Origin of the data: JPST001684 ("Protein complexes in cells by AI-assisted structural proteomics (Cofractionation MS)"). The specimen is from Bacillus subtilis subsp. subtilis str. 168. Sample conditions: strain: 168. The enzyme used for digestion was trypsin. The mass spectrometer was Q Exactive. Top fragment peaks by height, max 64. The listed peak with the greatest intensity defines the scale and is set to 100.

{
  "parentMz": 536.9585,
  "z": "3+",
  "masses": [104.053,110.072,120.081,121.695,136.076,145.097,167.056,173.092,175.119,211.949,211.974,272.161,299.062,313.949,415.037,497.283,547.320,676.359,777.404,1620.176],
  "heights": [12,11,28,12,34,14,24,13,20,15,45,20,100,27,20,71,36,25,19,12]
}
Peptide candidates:
* IGTIAGGYVTEGTITR, probable, 90%
Mass error: +1.1 ppm | Explained intensity: 28% | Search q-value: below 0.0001 | Protein's organism: Bacillus subtilis | Measured neutral mass: 1607.854 Da | Residues the ladder does not order: I1-T3, I4-V9, G12-T15
Annotated peaks: y5 at 547.320, Imm-Y at 136.076, y6 at 676.359, y1 at 175.119, b3 at 272.161, y7 at 777.404